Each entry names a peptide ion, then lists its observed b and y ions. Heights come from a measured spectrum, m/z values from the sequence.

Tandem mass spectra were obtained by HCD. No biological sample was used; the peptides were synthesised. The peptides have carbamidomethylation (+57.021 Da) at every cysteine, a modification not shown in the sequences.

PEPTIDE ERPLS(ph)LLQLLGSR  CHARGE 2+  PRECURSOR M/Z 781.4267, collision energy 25
```
175.119 | 14% "y1"
286.151 | 93% "b2"
319.172 | 36% "y3"
432.257 | 18% "y4"
496.288 | 17% "b4"
545.341 | 32% "y5"
638.855 | 9% "y11²⁺"
673.399 | 30% "y6"
716.905 | 45% "y12²⁺"
786.483 | 31% "y7"
889.454 | 14% "b7"
899.567 | 46% "y8"
1066.566 | 15% "y9"
1243.681 | 9% "b10"
1276.703 | 100% "y11"
```

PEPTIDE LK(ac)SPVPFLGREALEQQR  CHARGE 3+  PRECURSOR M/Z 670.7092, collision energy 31
```
175.119 | 2% "y1"
284.197 | 21% "b2"
371.229 | 10% "b3"
431.236 | 2% "y3"
722.389 | 22% "y12²⁺"
771.923 | 2% "y13²⁺"
820.449 | 55% "y14²⁺"
863.965 | 100% "y15²⁺"
949.018 | 6% "y16²⁺"
```

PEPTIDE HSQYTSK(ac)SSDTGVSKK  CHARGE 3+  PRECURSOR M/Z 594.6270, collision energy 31
```
147.113 | 15% "y1"
225.098 | 17% "b2"
275.208 | 7% "y2"
309.138 | 4% "b5²⁺"
310.192 | 18% "y6²⁺"
353.157 | 12% "b3"
362.240 | 25% "y3"
411.222 | 10% "y8²⁺"
454.738 | 23% "y9²⁺"
461.308 | 3% "y4"
481.222 | 12% "b8²⁺"
516.220 | 25% "b4"
518.330 | 23% "y5"
539.791 | 13% "y10²⁺"
583.307 | 11% "y11²⁺"
617.268 | 33% "b5"
619.377 | 36% "y6"
633.830 | 3% "y12²⁺"
704.300 | 25% "b6"
715.362 | 2% "y13²⁺"
734.404 | 34% "y7"
779.391 | 2% "y14²⁺"
821.436 | 57% "y8"
822.907 | 18% "y15²⁺"
874.405 | 17% "b7"
908.468 | 100% "y9"
961.437 | 8% "b8"
1078.574 | 11% "y10"
1163.496 | 3% "b10"
1165.606 | 8% "y11"
```

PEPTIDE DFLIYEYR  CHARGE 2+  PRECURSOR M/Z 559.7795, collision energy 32
```
175.119 | 9% "y1"
263.103 | 84% "b2"
338.182 | 30% "y2"
376.187 | 28% "b3"
467.225 | 9% "y3"
489.271 | 1% "b4"
630.288 | 100% "y4"
743.372 | 79% "y5"
856.456 | 52% "y6"
```

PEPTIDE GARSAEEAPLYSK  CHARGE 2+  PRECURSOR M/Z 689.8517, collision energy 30
```
147.113 | 45% "y1"
234.145 | 100% "y2"
285.167 | 7% "b3"
386.683 | 17% "b8²⁺"
397.208 | 61% "y3"
435.209 | 55% "b9²⁺"
491.751 | 14% "b10²⁺"
510.292 | 6% "y4"
572.279 | 10% "b6"
573.283 | 7% "b11²⁺"
607.345 | 37% "y5"
678.382 | 11% "y6"
701.321 | 31% "b7"
772.358 | 85% "b8"
807.425 | 6% "y7"
982.495 | 91% "b10"
1094.536 | 5% "y10"
1145.559 | 47% "b11"
1232.591 | 21% "b12"
1250.638 | 7% "y11"
```

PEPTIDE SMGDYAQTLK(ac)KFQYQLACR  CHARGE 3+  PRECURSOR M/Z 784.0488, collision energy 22
```
175.119 | 3% "y1"
219.080 | 21% "b2"
276.101 | 5% "b3"
335.150 | 7% "y2"
391.128 | 9% "b4"
405.700 | 3% "y6²⁺"
406.187 | 14% "y3"
519.271 | 12% "y4"
543.263 | 2% "y8²⁺"
554.192 | 7% "b5"
607.311 | 16% "y9²⁺"
625.229 | 6% "b6"
633.313 | 3% "b11²⁺"
647.329 | 16% "y5"
692.364 | 17% "y10²⁺"
706.848 | 6% "b12²⁺"
748.906 | 14% "y11²⁺"
753.287 | 5% "b7"
770.877 | 22% "b13²⁺"
799.430 | 25% "y12²⁺"
810.393 | 30% "y6"
852.409 | 8% "b14²⁺"
854.335 | 2% "b8"
863.459 | 33% "y13²⁺"
898.977 | 40% "y14²⁺"
916.438 | 8% "b15²⁺"
938.451 | 10% "y7"
967.419 | 3% "b9"
972.980 | 8% "b16²⁺"
980.509 | 25% "y15²⁺"
1008.498 | 3% "b17²⁺"
1038.023 | 9% "y16²⁺"
1066.533 | 100% "y17²⁺"
1085.520 | 5% "y8"
1137.525 | 7% "b10"
```

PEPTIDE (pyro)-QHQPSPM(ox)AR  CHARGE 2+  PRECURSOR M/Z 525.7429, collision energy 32
```
175.119 | 2% "y1"
245.626 | 2% "y4²⁺"
246.156 | 2% "y2"
249.098 | 58% "b2"
289.142 | 1% "y5²⁺"
337.668 | 1% "y6²⁺"
377.157 | 71% "b3"
393.191 | 7% "y3"
401.697 | 1% "y7²⁺"
474.210 | 1% "b4"
490.244 | 9% "y4"
561.242 | 2% "b5"
577.276 | 7% "y5"
674.329 | 100% "y6"
802.388 | 10% "y7"
```

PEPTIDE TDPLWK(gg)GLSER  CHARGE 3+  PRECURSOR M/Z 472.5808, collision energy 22
```
175.119 | 2% "y1"
217.082 | 21% "b2"
314.135 | 1% "b3"
391.194 | 8% "y3"
402.222 | 8% "y6²⁺"
427.219 | 4% "b4"
428.222 | 3% "b6²⁺"
495.262 | 8% "y7²⁺"
504.278 | 3% "y4"
551.804 | 2% "y8²⁺"
561.299 | 13% "y5"
600.330 | 100% "y9²⁺"
613.298 | 4% "b5"
657.844 | 9% "y10²⁺"
803.437 | 1% "y6"
989.516 | 2% "y7"
```

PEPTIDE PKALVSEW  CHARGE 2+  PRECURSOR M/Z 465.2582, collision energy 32
```
205.097 | 100% "y1"
226.155 | 27% "b2"
297.192 | 17% "b3"
334.140 | 3% "y2"
363.213 | 1% "b7²⁺"
410.276 | 20% "b4"
421.172 | 3% "y3"
509.345 | 23% "b5"
520.240 | 1% "y4"
596.377 | 15% "b6"
725.419 | 29% "b7"
832.456 | 4% "y7"
```

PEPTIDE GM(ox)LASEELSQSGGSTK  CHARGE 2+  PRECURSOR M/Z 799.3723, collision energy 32
```
147.113 | 5% "y1"
205.064 | 100% "b2"
248.160 | 7% "y2"
318.148 | 61% "b3"
335.193 | 7% "y3"
389.185 | 13% "b4"
392.214 | 7% "y4"
449.235 | 21% "y5"
476.217 | 5% "b5"
536.267 | 41% "y6"
605.260 | 2% "b6"
664.326 | 15% "y7"
734.303 | 5% "b7"
751.358 | 63% "y8"
847.387 | 4% "b8"
864.442 | 39% "y9"
993.485 | 35% "y10"
1122.527 | 28% "y11"
1209.559 | 92% "y12"
1263.552 | 3% "b13"
1280.596 | 47% "y13"
1393.681 | 20% "y14"
```

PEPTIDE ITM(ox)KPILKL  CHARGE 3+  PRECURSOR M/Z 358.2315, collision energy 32
```
132.102 | 21% "y1"
187.144 | 22% "y3²⁺"
215.139 | 6% "b2"
260.197 | 100% "y2"
292.213 | 6% "y5²⁺"
356.260 | 6% "y6²⁺"
373.281 | 37% "y3"
429.778 | 6% "y7²⁺"
480.302 | 11% "y8²⁺"
486.365 | 7% "y4"
490.269 | 6% "b4"
583.418 | 66% "y5"
587.322 | 12% "b5"
700.406 | 14% "b6"
711.513 | 41% "y6"
```

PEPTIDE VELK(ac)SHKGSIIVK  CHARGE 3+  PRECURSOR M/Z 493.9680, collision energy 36
```
147.113 | 100% "y1"
229.118 | 70% "b2"
246.181 | 79% "y2"
359.265 | 16% "y3"
441.282 | 15% "y8²⁺"
472.349 | 2% "y4"
484.798 | 23% "y9²⁺"
561.319 | 8% "b10²⁺"
569.851 | 50% "y10²⁺"
616.403 | 38% "y6"
617.861 | 3% "b11²⁺"
626.393 | 70% "y11²⁺"
690.914 | 48% "y12²⁺"
744.498 | 29% "y7"
881.557 | 16% "y8"
968.589 | 36% "y9"
1138.694 | 7% "y10"
1234.715 | 7% "b11"
```

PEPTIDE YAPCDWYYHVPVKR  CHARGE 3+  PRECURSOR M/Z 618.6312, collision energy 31
```
175.119 | 15% "y1"
235.108 | 24% "b2"
250.171 | 4% "y4²⁺"
299.705 | 2% "y5²⁺"
368.235 | 4% "y6²⁺"
449.767 | 2% "y7²⁺"
499.335 | 100% "y4"
531.298 | 3% "y8²⁺"
598.404 | 26% "y5"
624.338 | 14% "y9²⁺"
681.851 | 19% "y10²⁺"
735.462 | 22% "y6"
761.867 | 34% "y11²⁺"
810.393 | 81% "y12²⁺"
845.912 | 8% "y13²⁺"
898.526 | 16% "y7"
1061.589 | 10% "y8"
1247.668 | 2% "y9"
```

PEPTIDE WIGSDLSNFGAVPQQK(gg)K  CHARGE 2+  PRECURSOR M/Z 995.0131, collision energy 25
```
147.113 | 3% "y1"
300.171 | 4% "b2"
389.251 | 6% "y2"
517.309 | 3% "y3"
559.251 | 7% "b5"
659.349 | 2% "y11²⁺"
672.335 | 4% "b6"
742.421 | 100% "y5"
759.367 | 2% "b7"
841.489 | 12% "y6"
845.431 | 19% "y15²⁺"
873.410 | 3% "b8"
901.973 | 2% "y16²⁺"
912.526 | 5% "y7"
921.960 | 3% "b16²⁺"
969.548 | 20% "y8"
1020.479 | 5% "b9"
1116.616 | 12% "y9"
1148.537 | 5% "b11"
1247.605 | 20% "b12"
1317.691 | 13% "y11"
1430.775 | 2% "y12"
1545.802 | 3% "y13"
1632.834 | 4% "y14"
1689.855 | 6% "y15"
```